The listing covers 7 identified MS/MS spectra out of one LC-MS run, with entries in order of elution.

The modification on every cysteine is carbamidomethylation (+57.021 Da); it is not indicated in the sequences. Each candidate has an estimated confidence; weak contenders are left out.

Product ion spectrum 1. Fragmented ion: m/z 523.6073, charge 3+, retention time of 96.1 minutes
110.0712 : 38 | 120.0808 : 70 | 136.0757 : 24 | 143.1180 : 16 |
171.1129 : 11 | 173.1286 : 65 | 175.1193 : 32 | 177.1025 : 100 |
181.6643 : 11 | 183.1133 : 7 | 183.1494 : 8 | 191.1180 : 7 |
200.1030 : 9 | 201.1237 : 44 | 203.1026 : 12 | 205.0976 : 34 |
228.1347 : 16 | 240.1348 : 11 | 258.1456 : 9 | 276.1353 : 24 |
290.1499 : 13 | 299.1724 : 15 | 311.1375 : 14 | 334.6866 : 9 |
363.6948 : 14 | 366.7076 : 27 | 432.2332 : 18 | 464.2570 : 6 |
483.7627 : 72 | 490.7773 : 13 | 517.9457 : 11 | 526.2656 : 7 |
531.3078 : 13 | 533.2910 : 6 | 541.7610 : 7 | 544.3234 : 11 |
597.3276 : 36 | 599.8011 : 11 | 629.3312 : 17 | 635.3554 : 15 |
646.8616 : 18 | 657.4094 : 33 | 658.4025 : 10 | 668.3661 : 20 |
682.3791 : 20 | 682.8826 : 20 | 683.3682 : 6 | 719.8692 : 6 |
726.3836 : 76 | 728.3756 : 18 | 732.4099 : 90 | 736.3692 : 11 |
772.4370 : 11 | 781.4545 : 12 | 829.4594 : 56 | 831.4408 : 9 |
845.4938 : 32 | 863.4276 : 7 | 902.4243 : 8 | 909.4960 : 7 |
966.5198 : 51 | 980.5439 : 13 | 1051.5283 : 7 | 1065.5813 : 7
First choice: IGSLFSTHPPIEDR (almost certain)
Modifications: none
Share of listed intensity explained: 27%
Annotation:
110.0712 : 38 "H immonium" | 120.0808 : 70 "F immonium" | 136.0757 : 24 "?" | 143.1180 : 16 "a2" |
171.1129 : 11 "b2" | 173.1286 : 65 "?" | 175.1193 : 32 "y1" | 177.1025 : 100 "?" |
181.6643 : 11 "?" | 183.1133 : 7 "?" | 183.1494 : 8 "?" | 191.1180 : 7 "?" |
200.1030 : 9 "?" | 201.1237 : 44 "?" | 203.1026 : 12 "?" | 205.0976 : 34 "?" |
228.1347 : 16 "?" | 240.1348 : 11 "b3-H2O" | 258.1456 : 9 "b3" | 276.1353 : 24 "?" |
290.1499 : 13 "y2" | 299.1724 : 15 "?" | 311.1375 : 14 "?" | 334.6866 : 9 "?" |
363.6948 : 14 "y6 2+" | 366.7076 : 27 "?" | 432.2332 : 18 "y7 2+" | 464.2570 : 6 "?" |
483.7627 : 72 "?" | 490.7773 : 13 "?" | 517.9457 : 11 "?" | 526.2656 : 7 "y9 2+" |
531.3078 : 13 "?" | 533.2910 : 6 "?" | 541.7610 : 7 "?" | 544.3234 : 11 "?" |
597.3276 : 36 "?" | 599.8011 : 11 "y10 2+" | 629.3312 : 17 "y5" | 635.3554 : 15 "?" |
646.8616 : 18 "?" | 657.4094 : 33 "?" | 658.4025 : 10 "?" | 668.3661 : 20 "?" |
682.3791 : 20 "?" | 682.8826 : 20 "?" | 683.3682 : 6 "?" | 719.8692 : 6 "y13-NH3 2+" |
726.3836 : 76 "y6" | 728.3756 : 18 "y13 2+" | 732.4099 : 90 "?" | 736.3692 : 11 "?" |
772.4370 : 11 "?" | 781.4545 : 12 "?" | 829.4594 : 56 "?" | 831.4408 : 9 "?" |
845.4938 : 32 "?" | 863.4276 : 7 "y7" | 902.4243 : 8 "?" | 909.4960 : 7 "?" |
966.5198 : 51 "?" | 980.5439 : 13 "?" | 1051.5283 : 7 "y9" | 1065.5813 : 7 "?"
Likely co-fragmented peptide: GFAVGAVHGDLGQLAR [z=3] - b2 205.0976, b3 276.1353, y5 544.3234, y6 657.4094, y7 772.4370, y8 829.4594, y9 966.5198, y10 1065.5813

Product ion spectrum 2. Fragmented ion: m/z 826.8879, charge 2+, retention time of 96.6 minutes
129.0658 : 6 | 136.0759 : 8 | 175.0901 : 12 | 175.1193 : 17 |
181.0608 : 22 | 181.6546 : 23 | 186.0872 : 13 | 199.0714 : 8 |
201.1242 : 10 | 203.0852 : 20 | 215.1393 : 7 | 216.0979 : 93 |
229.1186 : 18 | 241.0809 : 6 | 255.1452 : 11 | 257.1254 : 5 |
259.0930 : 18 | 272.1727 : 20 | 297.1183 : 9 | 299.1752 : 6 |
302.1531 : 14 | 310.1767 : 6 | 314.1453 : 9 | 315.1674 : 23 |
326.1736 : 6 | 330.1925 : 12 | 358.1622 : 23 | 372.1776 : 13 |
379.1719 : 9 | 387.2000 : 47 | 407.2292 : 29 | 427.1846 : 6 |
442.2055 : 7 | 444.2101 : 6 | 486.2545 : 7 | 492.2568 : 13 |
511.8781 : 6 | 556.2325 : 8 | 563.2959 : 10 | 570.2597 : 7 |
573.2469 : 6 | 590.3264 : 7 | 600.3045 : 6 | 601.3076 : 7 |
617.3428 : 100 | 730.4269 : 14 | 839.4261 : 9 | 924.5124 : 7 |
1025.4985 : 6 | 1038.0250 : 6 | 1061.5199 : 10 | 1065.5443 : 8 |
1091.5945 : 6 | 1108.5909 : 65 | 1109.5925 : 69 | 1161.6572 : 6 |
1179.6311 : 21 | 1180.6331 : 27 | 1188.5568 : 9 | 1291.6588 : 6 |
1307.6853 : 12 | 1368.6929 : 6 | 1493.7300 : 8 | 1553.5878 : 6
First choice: MAVYYADVEGFPYK (highly likely)
Modifications: none
Share of listed intensity explained: 11%
Annotation:
129.0658 : 6 "?" | 136.0759 : 8 "Y immonium" | 175.0901 : 12 "a2" | 175.1193 : 17 "?" |
181.0608 : 22 "?" | 181.6546 : 23 "?" | 186.0872 : 13 "?" | 199.0714 : 8 "?" |
201.1242 : 10 "?" | 203.0852 : 20 "b2" | 215.1393 : 7 "?" | 216.0979 : 93 "?" |
229.1186 : 18 "?" | 241.0809 : 6 "?" | 255.1452 : 11 "?" | 257.1254 : 5 "?" |
259.0930 : 18 "?" | 272.1727 : 20 "?" | 297.1183 : 9 "?" | 299.1752 : 6 "?" |
302.1531 : 14 "b3" | 310.1767 : 6 "y2" | 314.1453 : 9 "?" | 315.1674 : 23 "?" |
326.1736 : 6 "?" | 330.1925 : 12 "?" | 358.1622 : 23 "?" | 372.1776 : 13 "?" |
379.1719 : 9 "?" | 387.2000 : 47 "?" | 407.2292 : 29 "y3" | 427.1846 : 6 "?" |
442.2055 : 7 "?" | 444.2101 : 6 "?" | 486.2545 : 7 "?" | 492.2568 : 13 "?" |
511.8781 : 6 "?" | 556.2325 : 8 "?" | 563.2959 : 10 "?" | 570.2597 : 7 "?" |
573.2469 : 6 "?" | 590.3264 : 7 "?" | 600.3045 : 6 "?" | 601.3076 : 7 "?" |
617.3428 : 100 "?" | 730.4269 : 14 "?" | 839.4261 : 9 "y7" | 924.5124 : 7 "?" |
1025.4985 : 6 "y9" | 1038.0250 : 6 "?" | 1061.5199 : 10 "?" | 1065.5443 : 8 "?" |
1091.5945 : 6 "?" | 1108.5909 : 65 "?" | 1109.5925 : 69 "?" | 1161.6572 : 6 "?" |
1179.6311 : 21 "?" | 1180.6331 : 27 "?" | 1188.5568 : 9 "y10" | 1291.6588 : 6 "?" |
1307.6853 : 12 "?" | 1368.6929 : 6 "?" | 1493.7300 : 8 "?" | 1553.5878 : 6 "?"
Likely co-fragmented peptide: SQVEEIIGQGQQAPSGHIPFTPR [z=3] - y1 175.1193, b2 216.0979, y2 272.1727, b3 315.1674, b4 444.2101, y5 617.3428, y6 730.4269, y10 1108.5909, y11 1179.6311, y12 1307.6853

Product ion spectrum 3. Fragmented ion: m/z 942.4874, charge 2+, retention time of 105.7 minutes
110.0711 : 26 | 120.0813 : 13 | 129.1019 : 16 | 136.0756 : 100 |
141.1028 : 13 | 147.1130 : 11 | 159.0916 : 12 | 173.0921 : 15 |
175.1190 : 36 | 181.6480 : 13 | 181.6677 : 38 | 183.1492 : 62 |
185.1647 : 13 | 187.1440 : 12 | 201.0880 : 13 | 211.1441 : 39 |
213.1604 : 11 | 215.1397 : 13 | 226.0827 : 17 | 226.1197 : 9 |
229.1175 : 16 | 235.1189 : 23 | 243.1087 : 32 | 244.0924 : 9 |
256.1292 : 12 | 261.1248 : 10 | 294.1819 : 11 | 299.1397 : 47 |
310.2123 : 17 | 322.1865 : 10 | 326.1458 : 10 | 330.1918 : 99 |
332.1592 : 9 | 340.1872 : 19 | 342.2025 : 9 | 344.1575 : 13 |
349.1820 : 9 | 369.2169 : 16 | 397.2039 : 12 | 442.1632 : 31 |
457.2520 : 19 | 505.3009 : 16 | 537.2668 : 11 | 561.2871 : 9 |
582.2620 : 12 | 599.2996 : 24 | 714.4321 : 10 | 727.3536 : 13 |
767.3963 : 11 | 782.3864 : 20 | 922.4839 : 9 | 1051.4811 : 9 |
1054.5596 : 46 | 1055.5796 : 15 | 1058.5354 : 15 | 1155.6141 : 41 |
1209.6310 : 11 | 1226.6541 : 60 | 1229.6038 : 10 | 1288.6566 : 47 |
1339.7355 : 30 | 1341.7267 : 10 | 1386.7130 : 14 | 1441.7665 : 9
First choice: AENQTLATITLQNYFR at M+1 (highly likely)
Modifications: none
Share of listed intensity explained: 33%
Annotation:
110.0711 : 26 "?" | 120.0813 : 13 "F immonium" | 129.1019 : 16 "?" | 136.0756 : 100 "Y immonium" |
141.1028 : 13 "?" | 147.1130 : 11 "?" | 159.0916 : 12 "?" | 173.0921 : 15 "a2" |
175.1190 : 36 "y1" | 181.6480 : 13 "?" | 181.6677 : 38 "?" | 183.1492 : 62 "?" |
185.1647 : 13 "?" | 187.1440 : 12 "?" | 201.0880 : 13 "b2" | 211.1441 : 39 "?" |
213.1604 : 11 "?" | 215.1397 : 13 "?" | 226.0827 : 17 "?" | 226.1197 : 9 "?" |
229.1175 : 16 "?" | 235.1189 : 23 "?" | 243.1087 : 32 "?" | 244.0924 : 9 "?" |
256.1292 : 12 "?" | 261.1248 : 10 "?" | 294.1819 : 11 "?" | 299.1397 : 47 "?" |
310.2123 : 17 "?" | 322.1865 : 10 "y2" | 326.1458 : 10 "NQT-H2O internal" | 330.1918 : 99 "?" |
332.1592 : 9 "?" | 340.1872 : 19 "?" | 342.2025 : 9 "?" | 344.1575 : 13 "NQT internal" |
349.1820 : 9 "?" | 369.2169 : 16 "?" | 397.2039 : 12 "?" | 442.1632 : 31 "?" |
457.2520 : 19 "?" | 505.3009 : 16 "?" | 537.2668 : 11 "?" | 561.2871 : 9 "?" |
582.2620 : 12 "y4-NH3" | 599.2996 : 24 "y4" | 714.4321 : 10 "?" | 727.3536 : 13 "y5" |
767.3963 : 11 "?" | 782.3864 : 20 "?" | 922.4839 : 9 "?" | 1051.4811 : 9 "?" |
1054.5596 : 46 "y8" | 1055.5796 : 15 "?" | 1058.5354 : 15 "?" | 1155.6141 : 41 "y9" |
1209.6310 : 11 "y10-NH3" | 1226.6541 : 60 "y10" | 1229.6038 : 10 "?" | 1288.6566 : 47 "?" |
1339.7355 : 30 "y11" | 1341.7267 : 10 "?" | 1386.7130 : 14 "?" | 1441.7665 : 9 "?"
Likely co-fragmented peptide: YYDAPIVSSDIVTDPHSSIFDSGLTK [z=3] - y1 147.1130, b3 442.1632, y5 505.3009, y7 767.3963, y12 1288.6566

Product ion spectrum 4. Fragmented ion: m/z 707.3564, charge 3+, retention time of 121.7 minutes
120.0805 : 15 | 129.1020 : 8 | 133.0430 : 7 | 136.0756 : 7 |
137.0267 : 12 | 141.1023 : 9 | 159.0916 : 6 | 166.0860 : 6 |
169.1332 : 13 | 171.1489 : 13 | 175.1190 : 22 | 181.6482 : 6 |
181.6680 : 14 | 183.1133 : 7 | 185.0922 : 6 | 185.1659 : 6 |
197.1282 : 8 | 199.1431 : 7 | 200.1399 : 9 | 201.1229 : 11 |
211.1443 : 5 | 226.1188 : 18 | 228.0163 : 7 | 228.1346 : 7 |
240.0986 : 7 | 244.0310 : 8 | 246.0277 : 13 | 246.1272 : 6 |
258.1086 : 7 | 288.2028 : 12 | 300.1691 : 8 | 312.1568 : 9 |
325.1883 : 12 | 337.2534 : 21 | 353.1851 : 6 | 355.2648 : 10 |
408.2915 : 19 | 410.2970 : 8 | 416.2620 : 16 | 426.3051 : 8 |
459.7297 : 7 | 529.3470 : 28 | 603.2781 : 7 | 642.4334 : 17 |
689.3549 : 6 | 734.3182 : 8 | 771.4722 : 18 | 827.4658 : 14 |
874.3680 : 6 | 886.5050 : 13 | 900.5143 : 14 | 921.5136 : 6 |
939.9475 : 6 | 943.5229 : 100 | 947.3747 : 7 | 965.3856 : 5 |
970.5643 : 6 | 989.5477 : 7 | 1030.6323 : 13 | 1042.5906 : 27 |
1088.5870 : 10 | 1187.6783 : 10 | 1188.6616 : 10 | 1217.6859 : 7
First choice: LWSSEMACLVGDELLQIR (almost certain)
Modifications: only the fixed ones
Share of listed intensity explained: 40%
Annotation:
120.0805 : 15 "?" | 129.1020 : 8 "?" | 133.0430 : 7 "C(cam) immonium" | 136.0756 : 7 "?" |
137.0267 : 12 "?" | 141.1023 : 9 "?" | 159.0916 : 6 "W immonium" | 166.0860 : 6 "?" |
169.1332 : 13 "?" | 171.1489 : 13 "?" | 175.1190 : 22 "y1" | 181.6482 : 6 "?" |
181.6680 : 14 "?" | 183.1133 : 7 "?" | 185.0922 : 6 "?" | 185.1659 : 6 "?" |
197.1282 : 8 "?" | 199.1431 : 7 "?" | 200.1399 : 9 "?" | 201.1229 : 11 "?" |
211.1443 : 5 "?" | 226.1188 : 18 "?" | 228.0163 : 7 "?" | 228.1346 : 7 "?" |
240.0986 : 7 "?" | 244.0310 : 8 "?" | 246.0277 : 13 "?" | 246.1272 : 6 "?" |
258.1086 : 7 "?" | 288.2028 : 12 "y2" | 300.1691 : 8 "b2" | 312.1568 : 9 "?" |
325.1883 : 12 "?" | 337.2534 : 21 "?" | 353.1851 : 6 "?" | 355.2648 : 10 "?" |
408.2915 : 19 "?" | 410.2970 : 8 "?" | 416.2620 : 16 "y3" | 426.3051 : 8 "?" |
459.7297 : 7 "?" | 529.3470 : 28 "y4" | 603.2781 : 7 "b5" | 642.4334 : 17 "y5" |
689.3549 : 6 "?" | 734.3182 : 8 "b6" | 771.4722 : 18 "y6" | 827.4658 : 14 "?" |
874.3680 : 6 "?" | 886.5050 : 13 "y7" | 900.5143 : 14 "?" | 921.5136 : 6 "?" |
939.9475 : 6 "?" | 943.5229 : 100 "y8" | 947.3747 : 7 "b8-H2O" | 965.3856 : 5 "b8" |
970.5643 : 6 "?" | 989.5477 : 7 "?" | 1030.6323 : 13 "?" | 1042.5906 : 27 "y9" |
1088.5870 : 10 "?" | 1187.6783 : 10 "?" | 1188.6616 : 10 "?" | 1217.6859 : 7 "?"

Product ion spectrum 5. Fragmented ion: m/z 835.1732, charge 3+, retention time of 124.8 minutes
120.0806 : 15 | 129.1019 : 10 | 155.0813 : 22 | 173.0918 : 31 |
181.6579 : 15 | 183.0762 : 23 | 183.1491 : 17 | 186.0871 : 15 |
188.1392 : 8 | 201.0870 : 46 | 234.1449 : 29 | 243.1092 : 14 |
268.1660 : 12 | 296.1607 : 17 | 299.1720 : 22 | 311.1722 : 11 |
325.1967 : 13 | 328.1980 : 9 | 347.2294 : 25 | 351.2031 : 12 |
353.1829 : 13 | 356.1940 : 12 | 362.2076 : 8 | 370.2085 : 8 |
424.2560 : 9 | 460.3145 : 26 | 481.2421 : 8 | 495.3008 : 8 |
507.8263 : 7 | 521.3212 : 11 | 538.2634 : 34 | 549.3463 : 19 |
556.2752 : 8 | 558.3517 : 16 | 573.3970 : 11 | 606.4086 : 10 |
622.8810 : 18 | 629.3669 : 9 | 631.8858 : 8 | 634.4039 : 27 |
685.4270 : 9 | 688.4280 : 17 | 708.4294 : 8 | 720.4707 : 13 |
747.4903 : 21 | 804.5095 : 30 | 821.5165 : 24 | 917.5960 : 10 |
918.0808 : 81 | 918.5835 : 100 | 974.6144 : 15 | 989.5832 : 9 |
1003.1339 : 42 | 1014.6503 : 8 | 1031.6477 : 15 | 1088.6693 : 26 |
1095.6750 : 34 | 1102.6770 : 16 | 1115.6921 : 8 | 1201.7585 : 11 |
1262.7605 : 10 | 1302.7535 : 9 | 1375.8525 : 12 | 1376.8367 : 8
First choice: EALGQGIPARPVIIGPITFLLLSK (almost certain)
Modifications: none
Share of listed intensity explained: 72%
Annotation:
120.0806 : 15 "F immonium" | 129.1019 : 10 "y1-H2O" | 155.0813 : 22 "GP internal" | 173.0918 : 31 "a2" |
181.6579 : 15 "?" | 183.0762 : 23 "b2-H2O" | 183.1491 : 17 "?" | 186.0871 : 15 "GQ internal" |
188.1392 : 8 "?" | 201.0870 : 46 "b2" | 234.1449 : 29 "y2" | 243.1092 : 14 "GQG internal" |
268.1660 : 12 "GIP internal" | 296.1607 : 17 "b3-H2O" | 299.1720 : 22 "LGQ internal" | 311.1722 : 11 "?" |
325.1967 : 13 "PAR internal" | 328.1980 : 9 "?" | 347.2294 : 25 "y3" | 351.2031 : 12 "?" |
353.1829 : 13 "b4-H2O" | 356.1940 : 12 "LGQG internal" | 362.2076 : 8 "ITF internal" | 370.2085 : 8 "ALGQ internal" |
424.2560 : 9 "?" | 460.3145 : 26 "y4" | 481.2421 : 8 "b5-H2O" | 495.3008 : 8 "?" |
507.8263 : 7 "?" | 521.3212 : 11 "PARPV internal" | 538.2634 : 34 "b6-H2O" | 549.3463 : 19 "?" |
556.2752 : 8 "b6" | 558.3517 : 16 "?" | 573.3970 : 11 "y5" | 606.4086 : 10 "?" |
622.8810 : 18 "?" | 629.3669 : 9 "?" | 631.8858 : 8 "?" | 634.4039 : 27 "PARPVI internal" |
685.4270 : 9 "PITFLL internal" | 688.4280 : 17 "?" | 708.4294 : 8 "b14 2+" | 720.4707 : 13 "y6" |
747.4903 : 21 "?" | 804.5095 : 30 "?" | 821.5165 : 24 "y7" | 917.5960 : 10 "?" |
918.0808 : 81 "y17 2+" | 918.5835 : 100 "y17 2+ 13C" | 974.6144 : 15 "y18 2+" | 989.5832 : 9 "?" |
1003.1339 : 42 "y19 2+" | 1014.6503 : 8 "?" | 1031.6477 : 15 "y9" | 1088.6693 : 26 "y10" |
1095.6750 : 34 "y21 2+" | 1102.6770 : 16 "?" | 1115.6921 : 8 "?" | 1201.7585 : 11 "y11" |
1262.7605 : 10 "?" | 1302.7535 : 9 "b13" | 1375.8525 : 12 "?" | 1376.8367 : 8 "?"

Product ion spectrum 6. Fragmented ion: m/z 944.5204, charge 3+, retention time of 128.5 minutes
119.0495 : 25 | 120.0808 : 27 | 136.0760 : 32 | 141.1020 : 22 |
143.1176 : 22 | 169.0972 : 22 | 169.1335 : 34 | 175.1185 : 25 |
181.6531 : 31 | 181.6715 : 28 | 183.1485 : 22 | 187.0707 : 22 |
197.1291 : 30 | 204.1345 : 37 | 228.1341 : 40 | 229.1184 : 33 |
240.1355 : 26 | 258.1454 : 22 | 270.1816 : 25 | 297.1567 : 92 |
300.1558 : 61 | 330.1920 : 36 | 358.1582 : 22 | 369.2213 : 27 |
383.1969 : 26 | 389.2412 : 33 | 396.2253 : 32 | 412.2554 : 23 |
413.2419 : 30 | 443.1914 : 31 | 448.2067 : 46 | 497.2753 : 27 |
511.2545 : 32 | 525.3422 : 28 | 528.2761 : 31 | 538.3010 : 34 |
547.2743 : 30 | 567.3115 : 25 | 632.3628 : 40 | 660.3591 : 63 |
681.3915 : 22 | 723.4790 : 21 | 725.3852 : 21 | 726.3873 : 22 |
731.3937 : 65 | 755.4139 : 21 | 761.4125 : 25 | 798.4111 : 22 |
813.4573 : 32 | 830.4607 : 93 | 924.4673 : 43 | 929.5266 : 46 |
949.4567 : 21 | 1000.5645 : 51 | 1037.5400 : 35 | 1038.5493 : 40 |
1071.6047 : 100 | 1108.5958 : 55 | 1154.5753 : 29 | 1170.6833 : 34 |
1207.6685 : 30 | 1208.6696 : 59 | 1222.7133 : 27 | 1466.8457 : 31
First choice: IDALLATLGGQTALNTAVALYESGVLEK (highly likely)
Modifications: none
Share of listed intensity explained: 31%
Annotation:
119.0495 : 25 "?" | 120.0808 : 27 "?" | 136.0760 : 32 "Y immonium" | 141.1020 : 22 "?" |
143.1176 : 22 "?" | 169.0972 : 22 "?" | 169.1335 : 34 "?" | 175.1185 : 25 "?" |
181.6531 : 31 "?" | 181.6715 : 28 "?" | 183.1485 : 22 "?" | 187.0707 : 22 "?" |
197.1291 : 30 "?" | 204.1345 : 37 "?" | 228.1341 : 40 "LGG internal" | 229.1184 : 33 "b2" |
240.1355 : 26 "?" | 258.1454 : 22 "y2-H2O" | 270.1816 : 25 "GVL internal" | 297.1567 : 92 "?" |
300.1558 : 61 "b3" | 330.1920 : 36 "?" | 358.1582 : 22 "?" | 369.2213 : 27 "?" |
383.1969 : 26 "?" | 389.2412 : 33 "y3" | 396.2253 : 32 "?" | 412.2554 : 23 "?" |
413.2419 : 30 "b4" | 443.1914 : 31 "?" | 448.2067 : 46 "?" | 497.2753 : 27 "?" |
511.2545 : 32 "?" | 525.3422 : 28 "?" | 528.2761 : 31 "?" | 538.3010 : 34 "?" |
547.2743 : 30 "?" | 567.3115 : 25 "?" | 632.3628 : 40 "y6" | 660.3591 : 63 "?" |
681.3915 : 22 "?" | 723.4790 : 21 "?" | 725.3852 : 21 "?" | 726.3873 : 22 "?" |
731.3937 : 65 "?" | 755.4139 : 21 "?" | 761.4125 : 25 "y7" | 798.4111 : 22 "?" |
813.4573 : 32 "?" | 830.4607 : 93 "y16-H2O 2+" | 924.4673 : 43 "y8" | 929.5266 : 46 "?" |
949.4567 : 21 "?" | 1000.5645 : 51 "?" | 1037.5400 : 35 "y9" | 1038.5493 : 40 "y9 13C" |
1071.6047 : 100 "?" | 1108.5958 : 55 "y10" | 1154.5753 : 29 "?" | 1170.6833 : 34 "?" |
1207.6685 : 30 "y11" | 1208.6696 : 59 "b13-NH3" | 1222.7133 : 27 "?" | 1466.8457 : 31 "?"
Likely co-fragmented peptide: ANEAGIGLDELAITPAQVAAVVALVDEGK [z=3] - y2 204.1345, b5 443.1914, y4 448.2067, y5 547.2743, y6 660.3591, y7 731.3937, y10 1000.5645, y11 1071.6047, b12 1154.5753, y12 1170.6833

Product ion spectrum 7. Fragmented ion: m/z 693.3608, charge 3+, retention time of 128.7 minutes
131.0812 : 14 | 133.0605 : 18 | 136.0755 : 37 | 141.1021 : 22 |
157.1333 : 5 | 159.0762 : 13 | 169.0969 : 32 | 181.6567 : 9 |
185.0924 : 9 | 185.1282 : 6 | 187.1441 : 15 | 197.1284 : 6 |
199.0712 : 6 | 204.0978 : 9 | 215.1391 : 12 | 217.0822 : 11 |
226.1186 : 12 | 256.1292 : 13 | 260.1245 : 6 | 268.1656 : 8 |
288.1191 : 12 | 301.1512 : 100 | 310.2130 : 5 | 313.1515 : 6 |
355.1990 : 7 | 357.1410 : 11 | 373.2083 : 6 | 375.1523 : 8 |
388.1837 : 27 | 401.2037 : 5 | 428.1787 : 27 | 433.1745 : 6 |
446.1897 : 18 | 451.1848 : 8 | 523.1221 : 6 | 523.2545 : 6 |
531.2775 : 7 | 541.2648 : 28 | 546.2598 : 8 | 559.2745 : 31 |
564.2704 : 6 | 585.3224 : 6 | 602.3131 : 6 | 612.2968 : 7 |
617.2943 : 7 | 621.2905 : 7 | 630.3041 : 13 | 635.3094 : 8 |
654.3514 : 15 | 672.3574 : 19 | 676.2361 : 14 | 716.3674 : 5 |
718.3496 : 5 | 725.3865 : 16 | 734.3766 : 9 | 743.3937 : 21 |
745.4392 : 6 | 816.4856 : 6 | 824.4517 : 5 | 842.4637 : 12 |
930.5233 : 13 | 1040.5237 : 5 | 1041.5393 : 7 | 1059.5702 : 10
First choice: SATDALIAVSEYALATLSPAGG (almost certain)
Modifications: none
Share of listed intensity explained: 78%
Annotation:
131.0812 : 14 "a2" | 133.0605 : 18 "y2" | 136.0755 : 37 "Y immonium" | 141.1021 : 22 "PA-CO internal" |
157.1333 : 5 "AL-CO internal" | 159.0762 : 13 "b2" | 169.0969 : 32 "PA internal" | 181.6567 : 9 "?" |
185.0924 : 9 "SP internal" | 185.1282 : 6 "AL internal" | 187.1441 : 15 "TL-CO internal" | 197.1284 : 6 "TL-H2O internal" |
199.0712 : 6 "TD-H2O internal" | 204.0978 : 9 "y3" | 215.1391 : 12 "TL internal" | 217.0822 : 11 "TD internal" |
226.1186 : 12 "PAG internal" | 256.1292 : 13 "SPA internal" | 260.1245 : 6 "b3" | 268.1656 : 8 "?" |
288.1191 : 12 "ATD internal" | 301.1512 : 100 "y4" | 310.2130 : 5 "?" | 313.1515 : 6 "SPAG internal" |
355.1990 : 7 "?" | 357.1410 : 11 "b4-H2O" | 373.2083 : 6 "ATLS internal" | 375.1523 : 8 "b4" |
388.1837 : 27 "y5" | 401.2037 : 5 "TDAL internal" | 428.1787 : 27 "b5-H2O" | 433.1745 : 6 "?" |
446.1897 : 18 "b5" | 451.1848 : 8 "SEYA internal" | 523.1221 : 6 "?" | 523.2545 : 6 "?" |
531.2775 : 7 "a6" | 541.2648 : 28 "b6-H2O" | 546.2598 : 8 "?" | 559.2745 : 31 "b6" |
564.2704 : 6 "?" | 585.3224 : 6 "?" | 602.3131 : 6 "y7" | 612.2968 : 7 "?" |
617.2943 : 7 "?" | 621.2905 : 7 "?" | 630.3041 : 13 "?" | 635.3094 : 8 "?" |
654.3514 : 15 "b7-H2O" | 672.3574 : 19 "b7" | 676.2361 : 14 "?" | 716.3674 : 5 "?" |
718.3496 : 5 "?" | 725.3865 : 16 "b8-H2O" | 734.3766 : 9 "?" | 743.3937 : 21 "b8" |
745.4392 : 6 "?" | 816.4856 : 6 "?" | 824.4517 : 5 "b9-H2O" | 842.4637 : 12 "b9" |
930.5233 : 13 "?" | 1040.5237 : 5 "b11-H2O" | 1041.5393 : 7 "?" | 1059.5702 : 10 "?"

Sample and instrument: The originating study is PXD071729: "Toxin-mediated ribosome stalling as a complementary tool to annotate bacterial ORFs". The sample was prepared from Mycobacterium tuberculosis H37Rv. The peptides come from proteins digested with trypsin. Instrument for these spectra: Orbitrap Eclipse.